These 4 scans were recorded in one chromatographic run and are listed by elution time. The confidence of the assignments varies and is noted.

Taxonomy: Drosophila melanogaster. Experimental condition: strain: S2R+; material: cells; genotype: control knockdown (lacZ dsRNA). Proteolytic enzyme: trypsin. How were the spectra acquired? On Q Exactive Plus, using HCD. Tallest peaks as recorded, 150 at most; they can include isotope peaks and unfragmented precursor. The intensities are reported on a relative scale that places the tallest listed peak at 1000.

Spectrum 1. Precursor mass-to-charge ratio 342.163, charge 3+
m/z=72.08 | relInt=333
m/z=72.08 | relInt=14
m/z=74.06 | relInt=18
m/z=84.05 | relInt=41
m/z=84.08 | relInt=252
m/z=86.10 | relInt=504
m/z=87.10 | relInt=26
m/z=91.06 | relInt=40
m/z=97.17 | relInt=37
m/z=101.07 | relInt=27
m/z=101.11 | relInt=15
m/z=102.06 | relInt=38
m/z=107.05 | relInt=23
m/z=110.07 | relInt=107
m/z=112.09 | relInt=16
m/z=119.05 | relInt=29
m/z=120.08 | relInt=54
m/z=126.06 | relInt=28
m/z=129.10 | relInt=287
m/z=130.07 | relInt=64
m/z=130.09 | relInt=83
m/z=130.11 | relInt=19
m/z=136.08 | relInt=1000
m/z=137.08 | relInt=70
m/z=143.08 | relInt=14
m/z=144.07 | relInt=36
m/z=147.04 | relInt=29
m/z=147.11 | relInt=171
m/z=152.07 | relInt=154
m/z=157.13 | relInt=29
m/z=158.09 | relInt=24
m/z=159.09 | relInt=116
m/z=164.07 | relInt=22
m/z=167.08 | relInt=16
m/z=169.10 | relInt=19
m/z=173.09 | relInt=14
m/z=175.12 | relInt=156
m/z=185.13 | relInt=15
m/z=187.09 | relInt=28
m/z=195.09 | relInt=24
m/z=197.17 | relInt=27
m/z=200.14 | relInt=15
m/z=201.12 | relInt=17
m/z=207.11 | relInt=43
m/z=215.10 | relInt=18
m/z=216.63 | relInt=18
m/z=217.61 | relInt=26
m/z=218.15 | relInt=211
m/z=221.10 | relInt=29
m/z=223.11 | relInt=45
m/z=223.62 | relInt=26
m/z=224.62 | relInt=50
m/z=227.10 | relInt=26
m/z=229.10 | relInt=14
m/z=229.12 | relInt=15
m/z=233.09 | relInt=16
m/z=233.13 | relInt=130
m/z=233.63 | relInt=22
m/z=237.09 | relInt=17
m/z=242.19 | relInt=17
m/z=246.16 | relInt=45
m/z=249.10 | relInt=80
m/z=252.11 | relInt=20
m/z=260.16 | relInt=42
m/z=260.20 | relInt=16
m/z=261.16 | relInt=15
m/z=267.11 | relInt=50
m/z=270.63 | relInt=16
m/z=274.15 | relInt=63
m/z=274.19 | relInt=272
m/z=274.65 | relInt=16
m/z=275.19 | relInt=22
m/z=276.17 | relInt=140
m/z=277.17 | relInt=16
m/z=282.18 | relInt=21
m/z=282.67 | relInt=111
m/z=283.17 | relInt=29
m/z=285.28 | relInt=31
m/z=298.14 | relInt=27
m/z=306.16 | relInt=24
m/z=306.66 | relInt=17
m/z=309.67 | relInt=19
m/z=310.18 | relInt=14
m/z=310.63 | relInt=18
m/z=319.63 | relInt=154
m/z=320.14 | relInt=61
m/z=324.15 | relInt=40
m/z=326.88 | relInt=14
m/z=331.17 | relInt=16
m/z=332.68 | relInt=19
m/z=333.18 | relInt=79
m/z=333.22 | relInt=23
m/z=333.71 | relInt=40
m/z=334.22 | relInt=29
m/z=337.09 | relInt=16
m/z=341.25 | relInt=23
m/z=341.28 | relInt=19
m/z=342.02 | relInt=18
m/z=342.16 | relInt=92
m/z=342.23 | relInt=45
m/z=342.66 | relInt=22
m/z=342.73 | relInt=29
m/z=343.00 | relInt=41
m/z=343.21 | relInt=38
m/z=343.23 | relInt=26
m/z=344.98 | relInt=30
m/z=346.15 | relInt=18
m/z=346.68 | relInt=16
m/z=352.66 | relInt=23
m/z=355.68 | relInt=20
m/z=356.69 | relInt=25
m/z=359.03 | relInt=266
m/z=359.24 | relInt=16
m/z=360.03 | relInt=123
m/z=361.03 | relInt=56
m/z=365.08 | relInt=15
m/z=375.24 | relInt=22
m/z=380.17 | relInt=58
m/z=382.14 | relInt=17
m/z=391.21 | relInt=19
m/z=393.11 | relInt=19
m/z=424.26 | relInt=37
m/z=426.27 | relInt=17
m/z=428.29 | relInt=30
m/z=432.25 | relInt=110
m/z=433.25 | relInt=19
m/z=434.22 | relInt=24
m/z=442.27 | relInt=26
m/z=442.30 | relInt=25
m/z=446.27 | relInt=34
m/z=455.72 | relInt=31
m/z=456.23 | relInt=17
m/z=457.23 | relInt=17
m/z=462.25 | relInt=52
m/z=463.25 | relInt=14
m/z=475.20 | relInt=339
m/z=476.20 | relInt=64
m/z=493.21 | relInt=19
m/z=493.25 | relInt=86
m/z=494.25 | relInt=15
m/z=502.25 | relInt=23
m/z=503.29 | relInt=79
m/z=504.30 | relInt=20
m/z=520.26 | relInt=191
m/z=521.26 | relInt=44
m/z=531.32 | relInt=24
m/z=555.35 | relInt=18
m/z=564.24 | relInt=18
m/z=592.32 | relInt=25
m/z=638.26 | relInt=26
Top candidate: unidentified

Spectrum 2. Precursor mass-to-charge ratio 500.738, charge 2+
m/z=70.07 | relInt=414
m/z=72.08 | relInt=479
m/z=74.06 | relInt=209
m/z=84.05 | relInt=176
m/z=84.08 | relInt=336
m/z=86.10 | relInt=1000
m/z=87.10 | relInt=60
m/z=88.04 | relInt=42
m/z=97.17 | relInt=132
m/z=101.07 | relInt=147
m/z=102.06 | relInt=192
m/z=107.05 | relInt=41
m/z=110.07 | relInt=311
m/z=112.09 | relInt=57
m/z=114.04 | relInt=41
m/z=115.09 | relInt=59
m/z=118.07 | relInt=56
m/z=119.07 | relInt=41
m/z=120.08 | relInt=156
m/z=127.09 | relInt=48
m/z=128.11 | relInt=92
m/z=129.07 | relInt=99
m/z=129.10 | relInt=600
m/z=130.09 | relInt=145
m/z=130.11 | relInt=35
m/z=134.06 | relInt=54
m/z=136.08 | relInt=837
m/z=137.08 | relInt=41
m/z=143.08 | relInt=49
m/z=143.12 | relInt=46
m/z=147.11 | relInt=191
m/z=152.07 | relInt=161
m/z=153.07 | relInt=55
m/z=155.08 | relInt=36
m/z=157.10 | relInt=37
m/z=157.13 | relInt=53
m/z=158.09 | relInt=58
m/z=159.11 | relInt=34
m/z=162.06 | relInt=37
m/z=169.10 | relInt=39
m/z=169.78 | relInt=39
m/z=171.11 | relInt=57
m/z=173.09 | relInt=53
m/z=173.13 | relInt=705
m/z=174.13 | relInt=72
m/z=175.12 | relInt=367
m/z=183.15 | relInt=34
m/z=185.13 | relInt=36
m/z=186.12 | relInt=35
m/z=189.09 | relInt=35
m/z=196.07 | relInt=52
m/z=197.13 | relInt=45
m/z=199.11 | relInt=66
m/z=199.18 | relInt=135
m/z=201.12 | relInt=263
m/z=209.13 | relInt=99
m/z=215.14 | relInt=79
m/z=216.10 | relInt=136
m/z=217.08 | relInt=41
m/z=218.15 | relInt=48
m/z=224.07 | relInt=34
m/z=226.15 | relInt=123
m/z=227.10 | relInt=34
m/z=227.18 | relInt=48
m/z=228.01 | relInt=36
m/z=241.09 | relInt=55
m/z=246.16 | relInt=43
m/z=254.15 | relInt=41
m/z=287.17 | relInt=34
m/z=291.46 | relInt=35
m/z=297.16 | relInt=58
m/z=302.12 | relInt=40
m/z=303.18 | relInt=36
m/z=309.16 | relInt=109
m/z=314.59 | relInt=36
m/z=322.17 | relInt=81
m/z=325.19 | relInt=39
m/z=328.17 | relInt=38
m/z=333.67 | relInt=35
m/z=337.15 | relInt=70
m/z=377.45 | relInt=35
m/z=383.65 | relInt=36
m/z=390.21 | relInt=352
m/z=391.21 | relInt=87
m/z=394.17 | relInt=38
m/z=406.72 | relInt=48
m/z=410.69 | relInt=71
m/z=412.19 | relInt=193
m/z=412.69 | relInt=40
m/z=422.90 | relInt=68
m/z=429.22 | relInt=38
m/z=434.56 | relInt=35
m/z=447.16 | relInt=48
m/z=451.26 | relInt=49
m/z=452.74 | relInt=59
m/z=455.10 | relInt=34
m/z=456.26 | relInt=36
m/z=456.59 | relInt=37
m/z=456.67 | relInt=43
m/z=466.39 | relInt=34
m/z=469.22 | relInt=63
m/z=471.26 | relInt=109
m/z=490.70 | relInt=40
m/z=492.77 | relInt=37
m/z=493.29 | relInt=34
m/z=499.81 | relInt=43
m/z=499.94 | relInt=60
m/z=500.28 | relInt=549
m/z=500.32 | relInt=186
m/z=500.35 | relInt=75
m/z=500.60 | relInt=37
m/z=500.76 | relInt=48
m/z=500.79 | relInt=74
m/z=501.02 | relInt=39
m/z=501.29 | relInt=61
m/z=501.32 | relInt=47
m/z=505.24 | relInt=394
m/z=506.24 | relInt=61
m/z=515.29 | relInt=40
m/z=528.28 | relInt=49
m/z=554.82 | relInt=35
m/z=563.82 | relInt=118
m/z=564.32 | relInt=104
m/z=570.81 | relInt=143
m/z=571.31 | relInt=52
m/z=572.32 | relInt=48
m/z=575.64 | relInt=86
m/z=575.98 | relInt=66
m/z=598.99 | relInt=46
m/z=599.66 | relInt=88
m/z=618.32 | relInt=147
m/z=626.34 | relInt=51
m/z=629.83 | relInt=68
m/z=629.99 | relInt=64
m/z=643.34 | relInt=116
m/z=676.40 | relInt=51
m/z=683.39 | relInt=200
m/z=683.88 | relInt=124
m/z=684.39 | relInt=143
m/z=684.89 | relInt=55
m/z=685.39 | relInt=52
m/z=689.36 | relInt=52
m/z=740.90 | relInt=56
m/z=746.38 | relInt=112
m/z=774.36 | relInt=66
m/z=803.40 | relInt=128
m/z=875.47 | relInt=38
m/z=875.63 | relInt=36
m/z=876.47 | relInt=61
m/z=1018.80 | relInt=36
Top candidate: no confident match

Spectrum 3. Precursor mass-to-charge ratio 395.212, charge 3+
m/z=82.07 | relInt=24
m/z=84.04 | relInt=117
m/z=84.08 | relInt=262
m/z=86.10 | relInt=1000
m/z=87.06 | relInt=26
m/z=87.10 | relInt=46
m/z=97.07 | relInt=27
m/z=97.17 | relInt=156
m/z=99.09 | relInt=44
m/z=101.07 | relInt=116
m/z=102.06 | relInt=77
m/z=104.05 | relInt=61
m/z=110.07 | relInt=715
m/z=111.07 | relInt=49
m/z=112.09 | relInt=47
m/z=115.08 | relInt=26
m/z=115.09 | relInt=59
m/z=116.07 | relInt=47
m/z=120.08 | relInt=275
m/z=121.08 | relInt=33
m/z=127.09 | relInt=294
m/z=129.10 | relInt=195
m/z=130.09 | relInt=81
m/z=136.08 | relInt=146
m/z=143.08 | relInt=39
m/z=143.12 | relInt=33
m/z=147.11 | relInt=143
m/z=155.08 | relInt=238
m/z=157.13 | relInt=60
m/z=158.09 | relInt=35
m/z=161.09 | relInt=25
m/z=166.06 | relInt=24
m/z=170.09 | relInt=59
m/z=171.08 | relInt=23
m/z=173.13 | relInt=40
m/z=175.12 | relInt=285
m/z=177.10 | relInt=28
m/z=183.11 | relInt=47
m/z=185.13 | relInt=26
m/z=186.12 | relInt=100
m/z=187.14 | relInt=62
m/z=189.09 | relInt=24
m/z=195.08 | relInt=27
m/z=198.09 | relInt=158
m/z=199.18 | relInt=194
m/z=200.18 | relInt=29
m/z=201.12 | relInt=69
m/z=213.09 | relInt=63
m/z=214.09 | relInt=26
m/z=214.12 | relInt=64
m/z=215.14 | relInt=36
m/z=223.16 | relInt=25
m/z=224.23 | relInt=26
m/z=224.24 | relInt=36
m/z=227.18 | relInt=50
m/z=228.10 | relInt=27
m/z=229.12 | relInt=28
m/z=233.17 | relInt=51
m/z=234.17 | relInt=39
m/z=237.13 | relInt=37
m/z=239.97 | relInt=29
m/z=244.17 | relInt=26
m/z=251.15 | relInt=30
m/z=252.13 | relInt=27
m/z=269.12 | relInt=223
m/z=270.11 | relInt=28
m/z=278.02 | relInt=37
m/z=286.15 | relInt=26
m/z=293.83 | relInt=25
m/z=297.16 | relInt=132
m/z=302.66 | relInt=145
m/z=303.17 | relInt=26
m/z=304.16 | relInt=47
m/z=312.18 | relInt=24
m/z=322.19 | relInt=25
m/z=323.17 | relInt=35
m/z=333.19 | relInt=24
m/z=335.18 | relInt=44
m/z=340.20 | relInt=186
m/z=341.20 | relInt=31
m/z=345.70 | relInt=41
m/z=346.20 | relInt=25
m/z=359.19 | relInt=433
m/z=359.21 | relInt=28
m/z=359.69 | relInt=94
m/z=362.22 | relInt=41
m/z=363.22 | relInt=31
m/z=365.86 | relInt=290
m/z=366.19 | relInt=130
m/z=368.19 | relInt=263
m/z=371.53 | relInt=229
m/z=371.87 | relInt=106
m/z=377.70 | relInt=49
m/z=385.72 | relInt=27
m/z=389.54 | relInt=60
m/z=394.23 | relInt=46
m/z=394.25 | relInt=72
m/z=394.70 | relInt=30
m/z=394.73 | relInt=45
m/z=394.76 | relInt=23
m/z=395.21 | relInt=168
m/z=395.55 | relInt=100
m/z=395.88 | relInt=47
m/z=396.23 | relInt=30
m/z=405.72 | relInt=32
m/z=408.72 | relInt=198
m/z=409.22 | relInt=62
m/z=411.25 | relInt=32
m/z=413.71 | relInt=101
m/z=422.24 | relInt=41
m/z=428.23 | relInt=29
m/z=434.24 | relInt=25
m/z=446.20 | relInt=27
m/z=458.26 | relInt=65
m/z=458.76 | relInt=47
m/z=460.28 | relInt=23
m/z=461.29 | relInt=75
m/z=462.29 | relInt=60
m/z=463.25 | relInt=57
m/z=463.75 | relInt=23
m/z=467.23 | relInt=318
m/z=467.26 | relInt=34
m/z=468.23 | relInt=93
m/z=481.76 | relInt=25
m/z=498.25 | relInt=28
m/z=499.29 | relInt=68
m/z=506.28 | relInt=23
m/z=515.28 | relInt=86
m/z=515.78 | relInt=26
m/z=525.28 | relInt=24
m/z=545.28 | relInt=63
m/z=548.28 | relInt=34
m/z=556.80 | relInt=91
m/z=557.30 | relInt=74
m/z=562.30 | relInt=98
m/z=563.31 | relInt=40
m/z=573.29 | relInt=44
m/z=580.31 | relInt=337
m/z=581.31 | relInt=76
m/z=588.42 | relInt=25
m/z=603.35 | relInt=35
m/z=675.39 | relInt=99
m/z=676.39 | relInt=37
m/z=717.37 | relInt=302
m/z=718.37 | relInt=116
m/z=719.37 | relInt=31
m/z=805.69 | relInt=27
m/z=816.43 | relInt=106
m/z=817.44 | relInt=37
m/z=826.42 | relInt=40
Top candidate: none found

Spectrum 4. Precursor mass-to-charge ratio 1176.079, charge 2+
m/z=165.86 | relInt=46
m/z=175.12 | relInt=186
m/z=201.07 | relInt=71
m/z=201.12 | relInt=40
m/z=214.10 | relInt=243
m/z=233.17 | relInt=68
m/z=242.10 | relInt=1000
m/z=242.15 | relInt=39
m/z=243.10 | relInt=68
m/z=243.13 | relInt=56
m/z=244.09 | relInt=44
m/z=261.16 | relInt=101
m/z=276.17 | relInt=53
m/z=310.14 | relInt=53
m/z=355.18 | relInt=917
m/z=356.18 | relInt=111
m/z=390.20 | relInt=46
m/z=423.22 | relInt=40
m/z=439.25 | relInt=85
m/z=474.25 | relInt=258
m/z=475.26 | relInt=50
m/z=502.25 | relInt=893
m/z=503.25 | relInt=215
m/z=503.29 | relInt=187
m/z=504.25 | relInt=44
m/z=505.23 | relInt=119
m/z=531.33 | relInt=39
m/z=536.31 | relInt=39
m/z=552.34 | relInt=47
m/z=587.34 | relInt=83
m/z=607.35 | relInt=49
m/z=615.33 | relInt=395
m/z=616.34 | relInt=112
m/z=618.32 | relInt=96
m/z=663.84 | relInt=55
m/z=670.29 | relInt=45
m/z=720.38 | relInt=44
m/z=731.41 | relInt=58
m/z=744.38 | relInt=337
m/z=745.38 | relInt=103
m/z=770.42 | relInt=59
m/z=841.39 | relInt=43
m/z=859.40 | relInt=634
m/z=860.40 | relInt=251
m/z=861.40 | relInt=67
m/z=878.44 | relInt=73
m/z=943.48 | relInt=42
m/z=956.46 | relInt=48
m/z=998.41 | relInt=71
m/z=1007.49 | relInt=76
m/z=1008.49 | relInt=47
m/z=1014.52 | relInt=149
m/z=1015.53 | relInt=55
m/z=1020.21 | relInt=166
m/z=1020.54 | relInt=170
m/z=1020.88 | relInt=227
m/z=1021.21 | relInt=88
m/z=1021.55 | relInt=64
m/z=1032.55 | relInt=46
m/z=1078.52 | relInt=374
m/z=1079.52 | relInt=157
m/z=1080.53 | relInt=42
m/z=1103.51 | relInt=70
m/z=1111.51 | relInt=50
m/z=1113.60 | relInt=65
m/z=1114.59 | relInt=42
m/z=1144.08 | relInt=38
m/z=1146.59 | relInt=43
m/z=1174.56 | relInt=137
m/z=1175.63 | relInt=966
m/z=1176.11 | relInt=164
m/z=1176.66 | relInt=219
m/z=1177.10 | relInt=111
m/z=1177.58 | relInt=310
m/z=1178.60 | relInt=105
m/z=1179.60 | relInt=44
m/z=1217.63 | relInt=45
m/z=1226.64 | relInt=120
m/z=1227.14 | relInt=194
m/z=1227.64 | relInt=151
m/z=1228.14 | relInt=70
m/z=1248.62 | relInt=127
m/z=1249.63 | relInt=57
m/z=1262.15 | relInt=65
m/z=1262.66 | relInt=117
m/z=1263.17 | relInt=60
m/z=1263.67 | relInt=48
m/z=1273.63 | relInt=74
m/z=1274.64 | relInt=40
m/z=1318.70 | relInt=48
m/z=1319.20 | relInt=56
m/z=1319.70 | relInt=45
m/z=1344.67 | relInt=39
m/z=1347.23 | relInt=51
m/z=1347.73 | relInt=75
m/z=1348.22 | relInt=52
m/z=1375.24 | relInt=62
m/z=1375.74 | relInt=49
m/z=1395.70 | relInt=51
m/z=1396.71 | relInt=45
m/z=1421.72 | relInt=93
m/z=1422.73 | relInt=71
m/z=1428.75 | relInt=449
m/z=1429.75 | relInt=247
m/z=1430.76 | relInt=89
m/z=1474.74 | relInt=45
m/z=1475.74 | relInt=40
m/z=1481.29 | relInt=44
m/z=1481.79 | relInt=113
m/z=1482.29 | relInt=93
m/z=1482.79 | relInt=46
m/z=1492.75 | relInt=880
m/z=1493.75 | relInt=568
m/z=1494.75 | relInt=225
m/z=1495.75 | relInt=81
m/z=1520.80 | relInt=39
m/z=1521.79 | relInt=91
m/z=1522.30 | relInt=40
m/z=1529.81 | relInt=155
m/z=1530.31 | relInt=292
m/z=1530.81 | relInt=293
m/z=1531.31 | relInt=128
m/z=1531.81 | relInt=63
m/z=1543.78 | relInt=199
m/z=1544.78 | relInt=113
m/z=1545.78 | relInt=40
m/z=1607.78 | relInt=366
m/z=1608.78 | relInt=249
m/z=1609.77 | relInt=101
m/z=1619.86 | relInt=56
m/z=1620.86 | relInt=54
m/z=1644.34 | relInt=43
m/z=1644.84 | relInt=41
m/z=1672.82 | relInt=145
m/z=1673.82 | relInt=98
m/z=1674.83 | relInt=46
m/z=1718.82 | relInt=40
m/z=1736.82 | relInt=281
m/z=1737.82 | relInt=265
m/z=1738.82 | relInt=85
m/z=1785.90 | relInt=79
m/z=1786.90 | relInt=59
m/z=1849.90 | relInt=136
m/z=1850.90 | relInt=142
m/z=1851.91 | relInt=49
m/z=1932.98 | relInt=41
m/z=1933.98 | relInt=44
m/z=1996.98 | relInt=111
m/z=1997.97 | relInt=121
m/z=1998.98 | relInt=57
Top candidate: not identified